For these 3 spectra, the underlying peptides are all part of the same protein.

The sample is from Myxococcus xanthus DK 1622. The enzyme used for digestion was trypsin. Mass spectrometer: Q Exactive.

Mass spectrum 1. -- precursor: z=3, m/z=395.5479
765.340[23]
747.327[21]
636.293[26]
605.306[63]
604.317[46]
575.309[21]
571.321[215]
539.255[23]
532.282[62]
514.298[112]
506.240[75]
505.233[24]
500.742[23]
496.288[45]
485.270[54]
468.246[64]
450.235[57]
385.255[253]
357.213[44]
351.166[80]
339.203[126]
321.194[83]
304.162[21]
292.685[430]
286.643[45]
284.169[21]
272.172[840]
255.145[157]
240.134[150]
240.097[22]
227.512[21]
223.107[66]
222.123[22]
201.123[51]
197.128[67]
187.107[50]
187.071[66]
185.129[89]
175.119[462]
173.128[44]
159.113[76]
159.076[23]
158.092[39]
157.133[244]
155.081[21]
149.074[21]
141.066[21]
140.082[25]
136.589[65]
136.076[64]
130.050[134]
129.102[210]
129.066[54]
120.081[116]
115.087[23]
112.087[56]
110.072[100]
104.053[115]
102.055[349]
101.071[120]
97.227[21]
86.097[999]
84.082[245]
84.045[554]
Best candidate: EKVEQGEIPR [99%]
Fragment assignments: 175.119 y1, 272.172 y2, 136.589 y2++, 385.255 y3, 514.298 y4, 571.321 y5, 357.213 b3, 158.092 y1-NH3, 255.145 y2-NH3, 496.288 y4-H2O, 240.134 b2-H2O, 339.203 b3-H2O, 468.246 b4-H2O, 102.055 a1, 159.076 internal-GE-CO, 187.071 internal-GE, 485.270 internal-KVEQ, 84.045 imm. E-H2O, 84.082 imm. K-NH3, 86.097 imm. L/I, 101.071 imm. Q, 112.087 imm. R-NH3

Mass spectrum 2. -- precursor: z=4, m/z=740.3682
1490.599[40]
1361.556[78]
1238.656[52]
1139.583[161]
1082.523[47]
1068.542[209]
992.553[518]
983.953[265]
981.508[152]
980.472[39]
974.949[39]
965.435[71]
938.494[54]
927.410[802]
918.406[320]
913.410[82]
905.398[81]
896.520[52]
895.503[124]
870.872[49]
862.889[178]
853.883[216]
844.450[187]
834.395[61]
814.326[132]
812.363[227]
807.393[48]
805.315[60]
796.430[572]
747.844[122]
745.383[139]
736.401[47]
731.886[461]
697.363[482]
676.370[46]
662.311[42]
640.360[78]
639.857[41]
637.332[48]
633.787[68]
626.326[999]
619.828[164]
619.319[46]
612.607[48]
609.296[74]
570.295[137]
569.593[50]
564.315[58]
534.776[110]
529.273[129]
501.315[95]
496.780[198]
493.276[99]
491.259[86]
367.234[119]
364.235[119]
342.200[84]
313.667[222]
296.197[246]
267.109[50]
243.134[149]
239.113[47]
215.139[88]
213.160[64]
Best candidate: LLHEAQDEGRDTEETEIPVVAPPQER [99%]
Fragment assignments: 529.273 y4, 626.326 y5, 313.667 y5++, 697.363 y6, 796.430 y7, 895.503 y8, 992.553 y9, 496.780 y9++, 364.235 b3, 493.276 b4, 564.315 b5, 807.393 b7, 747.844 b13++, 812.363 b14++, 862.889 b15++, 927.410 b16++, 983.953 b17++, 609.296 y5-NH3, 853.883 b15-H2O++, 918.406 b16-H2O++, 974.949 b17-H2O++, 239.113 internal-HE-CO, 267.109 internal-HE, 296.197 internal-PVV, 367.234 internal-PVVA
Probably co-isolated: ELVASHVEDALAAR/2 at m/z 740.89, with 243.134 b2, 342.200 b3, 501.315 y5, 637.332 b6, 736.401 b7, 745.383 y7, 844.450 y8, 980.472 b9, 981.508 y9, 1068.542 y10, 1139.583 y11, 1238.656 y12

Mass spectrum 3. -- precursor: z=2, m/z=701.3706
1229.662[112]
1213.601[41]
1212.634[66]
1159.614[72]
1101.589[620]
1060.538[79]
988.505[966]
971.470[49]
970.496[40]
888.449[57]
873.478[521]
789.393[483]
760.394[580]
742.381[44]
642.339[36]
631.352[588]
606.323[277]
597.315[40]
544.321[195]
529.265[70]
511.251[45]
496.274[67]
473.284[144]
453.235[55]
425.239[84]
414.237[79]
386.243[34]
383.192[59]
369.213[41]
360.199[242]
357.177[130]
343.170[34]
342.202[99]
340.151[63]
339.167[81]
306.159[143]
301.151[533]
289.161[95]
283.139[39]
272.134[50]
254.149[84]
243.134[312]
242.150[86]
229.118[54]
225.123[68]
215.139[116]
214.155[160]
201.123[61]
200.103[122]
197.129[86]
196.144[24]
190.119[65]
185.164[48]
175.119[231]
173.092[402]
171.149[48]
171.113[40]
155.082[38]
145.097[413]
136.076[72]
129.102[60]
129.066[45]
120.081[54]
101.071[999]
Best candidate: IEVATVPTVADMR [99%]
Fragment assignments: 175.119 y1, 306.159 y2, 789.393 y7, 1060.538 y10, 1159.614 y11, 243.134 b2, 342.202 b3, 225.123 b2-H2O, 496.274 b5-H2O, 215.139 a2

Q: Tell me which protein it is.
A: DEAD-box ATP-dependent RNA helicase RhpA (deaD, Q1D5I0).

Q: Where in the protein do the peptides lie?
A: EKVEQGEIPR (253-262), IEVATVPTVADMR (411-423), LLHEAQDEGRDTEETEIPVVAPPQER (469-494).

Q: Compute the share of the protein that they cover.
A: Covered residues: 49/602 (8%).